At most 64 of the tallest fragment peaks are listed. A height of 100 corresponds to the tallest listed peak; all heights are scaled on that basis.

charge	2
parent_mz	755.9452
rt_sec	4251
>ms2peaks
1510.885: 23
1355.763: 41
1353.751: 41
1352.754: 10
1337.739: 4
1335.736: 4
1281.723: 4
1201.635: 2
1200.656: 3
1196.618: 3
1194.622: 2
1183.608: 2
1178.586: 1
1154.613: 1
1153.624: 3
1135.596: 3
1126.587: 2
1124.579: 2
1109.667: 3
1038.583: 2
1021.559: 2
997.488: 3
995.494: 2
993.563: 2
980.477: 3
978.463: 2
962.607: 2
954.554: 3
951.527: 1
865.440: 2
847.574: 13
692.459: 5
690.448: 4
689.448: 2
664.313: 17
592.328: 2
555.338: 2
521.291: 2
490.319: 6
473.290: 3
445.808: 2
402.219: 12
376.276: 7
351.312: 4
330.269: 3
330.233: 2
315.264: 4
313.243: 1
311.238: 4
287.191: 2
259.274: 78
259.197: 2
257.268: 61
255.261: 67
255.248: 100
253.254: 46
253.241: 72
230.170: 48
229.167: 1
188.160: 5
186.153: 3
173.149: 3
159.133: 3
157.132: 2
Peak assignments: 376.276 [y(1)]; 490.319 [y(2)]; 847.574 [y(3)]; 962.607 [y(4)]; 1109.667 [y(5)]; 555.338 [y(5)++]; 287.191 [b(1)]; 402.219 [b(2)]; 664.313 [b(4)]; 1021.559 [b(5)]; 1135.596 [b(6)]; 473.290 [y(2)-NH3]; 259.197 [a(1)]; 521.291 [a(3)]; 1510.885 [parent]; 230.170 [intact tag]
Candidates:
#1 (+229.16)-GDFDK(+229.16)NK(+229.16) | 0.90
Precursor error: -0.1 ppm
Intensity explained: 19%
Backbone bonds with an ion: 6 of 6
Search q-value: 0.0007
Neutral mass: 1509.876 Da

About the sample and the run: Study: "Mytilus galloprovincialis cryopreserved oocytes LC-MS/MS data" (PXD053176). The biological material was derived from Mytilus galloprovincialis. Sample details: material: oocytes; multiplexed conditions: seawater control, DMSO 1.5 M, ethylene glycol 1.5 M, each cryoprotectant with flash freezing or monitored slow freezing; fraction: 5. Peptides were generated by digestion with trypsin. These spectra were measured on LTQ Orbitrap Elite.